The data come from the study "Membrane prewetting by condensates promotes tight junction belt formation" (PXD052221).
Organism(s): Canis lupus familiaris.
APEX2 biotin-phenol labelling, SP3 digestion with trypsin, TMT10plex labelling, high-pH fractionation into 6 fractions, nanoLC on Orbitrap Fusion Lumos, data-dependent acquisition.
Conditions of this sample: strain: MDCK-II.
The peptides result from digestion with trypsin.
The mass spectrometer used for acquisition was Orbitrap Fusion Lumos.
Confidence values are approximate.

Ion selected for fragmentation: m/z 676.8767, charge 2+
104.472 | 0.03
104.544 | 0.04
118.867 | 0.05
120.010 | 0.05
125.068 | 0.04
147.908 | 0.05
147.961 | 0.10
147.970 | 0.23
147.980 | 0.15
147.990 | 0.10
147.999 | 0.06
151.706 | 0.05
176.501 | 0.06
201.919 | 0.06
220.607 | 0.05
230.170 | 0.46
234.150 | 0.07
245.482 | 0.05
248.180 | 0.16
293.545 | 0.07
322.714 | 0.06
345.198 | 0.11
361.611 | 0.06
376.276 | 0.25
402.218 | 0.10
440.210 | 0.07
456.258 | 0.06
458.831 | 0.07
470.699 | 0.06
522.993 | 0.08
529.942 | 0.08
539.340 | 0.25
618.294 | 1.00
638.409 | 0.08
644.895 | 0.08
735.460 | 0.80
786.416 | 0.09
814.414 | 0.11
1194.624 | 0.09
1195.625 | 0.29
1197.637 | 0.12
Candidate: [TMT6plex]-DGTDPVYK[TMT6plex] 99%
Mods: a TMT 6/10/11-plex tag on the N-terminus and a TMT 6/10/11-plex tag on K8 | Chemical formula: C55[13C]8H99N11[15N]2O19 | Matched intensity: 55% | Organism: Canis lupus | Precursor neutral mass: 1351.739 Da | Order not shown by the fragments: T3-D4
Interpreted peaks: 618.29 -> b4, 735.46 -> y4, 230.17 -> intact tag, 539.34 -> y2, 376.28 -> y1, 345.20 -> b1, 814.41 -> b6, 402.22 -> b2, 786.42 -> a6, 638.41 -> y3